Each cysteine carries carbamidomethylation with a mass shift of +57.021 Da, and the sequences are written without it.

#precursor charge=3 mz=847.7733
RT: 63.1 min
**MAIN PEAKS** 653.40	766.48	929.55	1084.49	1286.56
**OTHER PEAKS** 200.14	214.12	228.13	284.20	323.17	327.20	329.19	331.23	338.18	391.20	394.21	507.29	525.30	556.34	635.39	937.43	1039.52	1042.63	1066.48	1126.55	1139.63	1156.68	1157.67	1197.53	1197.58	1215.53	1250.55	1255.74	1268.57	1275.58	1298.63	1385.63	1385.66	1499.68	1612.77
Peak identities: y3 at 331.23, y5 at 556.34, y6 at 653.40, y6^2 at 327.20, y7 at 766.48, y8 at 929.55, y9 at 1042.63, y10 at 1156.68, y11 at 1255.74, b3 at 338.18, b11 at 1084.49, b12 at 1215.53, b13 at 1286.56, b14 at 1385.63, b15 at 1499.68, b16 at 1612.77, y10-NH3 at 1139.63, b10-H2O at 937.43, b11-H2O at 1066.48, b12-H2O at 1197.53, int. NL-CO at 200.14, int. VN at 214.12, int. NL at 228.13, int. PPQ at 323.17, int. NLY at 391.20, int. PPQA at 394.21, int. PPQAL at 507.29, y10 isotope at 1157.67
Proposed peptides:
- LSHPSSSTGTEMAVNLYLPPQALK [90%]
Modifications: none
Theoretical neutral mass: 2540.2945 Da
Matched intensity: 86%
Bonds covered: 11 of 23
Protein's organism: Sordaria macrospora
Precursor neutral mass: 2540.298 Da
Stretches of unproven order: L1-H3, P4-E11, P20-Q21, A22-K24

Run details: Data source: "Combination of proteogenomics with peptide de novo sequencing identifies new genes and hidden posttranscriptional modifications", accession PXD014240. The biological material was derived from Sordaria macrospora. Sample conditions: strain: R19027 (wild type); genotype: wild type; genome: PRJNA391581; material: mycelium; time: 7 days; medium: BMM liquid medium; method: trypsin digestion, pH 8. The digestion used trypsin.